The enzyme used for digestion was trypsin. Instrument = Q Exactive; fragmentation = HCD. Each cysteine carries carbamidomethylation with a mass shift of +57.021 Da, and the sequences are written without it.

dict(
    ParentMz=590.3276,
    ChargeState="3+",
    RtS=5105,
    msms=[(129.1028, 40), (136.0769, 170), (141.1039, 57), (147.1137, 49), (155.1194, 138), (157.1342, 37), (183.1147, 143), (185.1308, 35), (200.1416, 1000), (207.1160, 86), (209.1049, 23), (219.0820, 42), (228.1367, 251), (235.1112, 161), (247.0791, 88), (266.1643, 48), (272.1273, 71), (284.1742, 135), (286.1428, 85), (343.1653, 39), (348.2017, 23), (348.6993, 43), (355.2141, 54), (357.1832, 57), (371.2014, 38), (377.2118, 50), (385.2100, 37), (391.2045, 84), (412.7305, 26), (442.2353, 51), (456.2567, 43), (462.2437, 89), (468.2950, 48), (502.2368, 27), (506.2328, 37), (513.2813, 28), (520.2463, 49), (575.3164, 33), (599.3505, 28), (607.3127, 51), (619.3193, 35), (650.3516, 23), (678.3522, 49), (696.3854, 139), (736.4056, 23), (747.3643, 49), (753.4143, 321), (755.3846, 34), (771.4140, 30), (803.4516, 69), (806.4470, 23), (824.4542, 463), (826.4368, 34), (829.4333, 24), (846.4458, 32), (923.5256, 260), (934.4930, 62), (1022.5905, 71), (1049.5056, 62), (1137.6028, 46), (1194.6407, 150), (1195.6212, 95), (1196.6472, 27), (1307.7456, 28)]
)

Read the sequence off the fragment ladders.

For precursor m/z 590.3276 and charge 3+: neutral mass 1767.961 Da.

For the y series, read from the C-terminus and start from water plus a proton (19.018):
y1 147.1137: +128.0959 = K
y2 284.1742: +137.0605 = H
y3 355.2141: +71.0399 = A
y4 468.2950: +113.0809 = L/I
y5 599.3505: +131.0555 = M
y6 696.3854: +97.0349 = P
y7 753.4143: +57.0289 = G
y8 824.4542: +71.0399 = A
y9 923.5256: +99.0714 = V
y10 1022.5905: +99.0649 = V
y11 1137.6028: +115.0123 = D
y12 1194.6407: +57.0379 = G
Last y -> MH+ (whole peptide): 574.33 = a stretch that the mass alone does not identify

b series, read from the N-terminus, beginning at a proton (1.007):
b2 228.1367: +227.1294 = a gap consistent with A + R, or L/I + N, or Q + V
b3 391.2045: +163.0678 = Y
b4 462.2437: +71.0392 = A
b5 575.3164: +113.0727 = L/I
b7 747.3643: +172.0479 = a gap consistent with D + G
b8 846.4458: +99.0815 = V

Result: (227.1294 Da)YALGDVVAGPMLAHK, incomplete where a mass is shown. Leu and Ile weigh the same, so both are written L.

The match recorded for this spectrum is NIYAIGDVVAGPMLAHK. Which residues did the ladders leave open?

227.1294 = NI (calculated 227.127)
Its calculated mass is 1767.934 Da, and the precursor gives 1767.961.

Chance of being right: 99%
Peak assignments: [(129.1028, "y1-18"), (136.0769, "immonium Y"), (147.1137, "y1"), (157.1342, "AI-28 internal"), (185.1308, "AI internal"), (200.1416, "a2"), (207.1160, "YA-28 internal"), (209.1049, "AH internal"), (228.1367, "b2"), (235.1112, "YA internal"), (266.1643, "y2-18"), (272.1273, "GDV internal"), (284.1742, "y2"), (286.1428, "IGD internal"), (348.6993, "y6^2+"), (355.2141, "y3"), (377.2118, "y7^2+"), (385.2100, "IGDV internal"), (391.2045, "b3"), (412.7305, "y8^2+"), (462.2437, "b4"), (468.2950, "y4"), (575.3164, "b5"), (599.3505, "y5"), (696.3854, "y6"), (747.3643, "b7"), (753.4143, "y7"), (771.4140, "y15^2+"), (824.4542, "y8"), (846.4458, "b8"), (923.5256, "y9"), (1022.5905, "y10"), (1137.6028, "y11"), (1194.6407, "y12"), (1307.7456, "y13")]